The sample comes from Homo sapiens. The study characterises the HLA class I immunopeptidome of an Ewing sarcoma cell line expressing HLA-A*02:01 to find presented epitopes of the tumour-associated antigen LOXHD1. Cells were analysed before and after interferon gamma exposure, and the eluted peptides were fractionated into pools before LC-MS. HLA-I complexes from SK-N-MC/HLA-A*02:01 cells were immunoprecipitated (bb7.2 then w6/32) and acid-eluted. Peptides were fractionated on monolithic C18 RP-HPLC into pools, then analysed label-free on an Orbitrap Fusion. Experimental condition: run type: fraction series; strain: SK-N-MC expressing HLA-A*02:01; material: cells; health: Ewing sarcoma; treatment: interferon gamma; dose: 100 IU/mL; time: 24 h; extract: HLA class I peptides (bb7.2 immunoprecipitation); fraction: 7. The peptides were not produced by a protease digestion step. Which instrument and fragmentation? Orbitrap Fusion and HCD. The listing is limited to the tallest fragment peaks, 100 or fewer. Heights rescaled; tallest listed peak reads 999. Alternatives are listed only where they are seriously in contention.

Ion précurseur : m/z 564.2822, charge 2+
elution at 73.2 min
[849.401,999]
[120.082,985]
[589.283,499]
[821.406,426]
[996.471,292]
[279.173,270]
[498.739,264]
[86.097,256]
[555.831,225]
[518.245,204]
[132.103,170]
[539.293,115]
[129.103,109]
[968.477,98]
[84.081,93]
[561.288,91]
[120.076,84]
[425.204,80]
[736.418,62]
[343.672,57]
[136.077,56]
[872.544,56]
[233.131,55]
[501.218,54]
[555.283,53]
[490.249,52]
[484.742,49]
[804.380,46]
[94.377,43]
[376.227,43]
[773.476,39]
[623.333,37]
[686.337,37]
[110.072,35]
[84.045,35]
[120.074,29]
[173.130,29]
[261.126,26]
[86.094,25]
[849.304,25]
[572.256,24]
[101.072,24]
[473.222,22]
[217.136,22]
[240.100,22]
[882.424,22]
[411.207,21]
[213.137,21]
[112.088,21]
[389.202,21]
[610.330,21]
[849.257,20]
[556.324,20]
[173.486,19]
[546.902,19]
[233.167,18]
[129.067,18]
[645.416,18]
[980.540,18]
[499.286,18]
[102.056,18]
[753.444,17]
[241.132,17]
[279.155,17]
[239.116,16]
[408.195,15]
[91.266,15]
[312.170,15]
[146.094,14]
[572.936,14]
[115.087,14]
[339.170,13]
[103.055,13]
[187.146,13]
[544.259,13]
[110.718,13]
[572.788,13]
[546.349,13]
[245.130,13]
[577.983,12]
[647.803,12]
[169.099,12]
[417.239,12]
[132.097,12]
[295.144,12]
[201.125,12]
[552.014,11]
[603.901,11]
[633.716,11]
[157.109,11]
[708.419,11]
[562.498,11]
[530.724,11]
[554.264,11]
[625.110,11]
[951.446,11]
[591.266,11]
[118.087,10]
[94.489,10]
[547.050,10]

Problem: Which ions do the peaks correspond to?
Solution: 84.045: imm. E-H2O; 86.097: imm. L/I; 102.056: imm. E; 112.088: imm. R-NH3; 120.082: imm. F; 132.103: y1; 136.077: imm. Y; 169.099: int. AP; 233.131: int. PY-CO; 241.132: b2-NH3; 261.126: int. PY; 279.173: y2; 295.144: b5++; 343.672: b6++; 389.202: b3; 408.195: int. PYF; 425.204: b7++; 490.249: a4; 498.739: b8++; 501.218: b4-NH3; 518.245: b4; 539.293: y4; 555.283: parent-H2O++; 561.288: a5; 572.256: b5-NH3; 589.283: b5; 610.330: y5; 686.337: b6; 821.406: a7; 849.401: b7; 968.477: a8; 996.471: b8

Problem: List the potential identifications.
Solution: RTMEAPYFL - very strong, 99%

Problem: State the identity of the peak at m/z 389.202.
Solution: It is b3 at m/z 389.202: the first 3 residues (RTM), charge 1+.

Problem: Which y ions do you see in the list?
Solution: y1, y2, y4 and y5.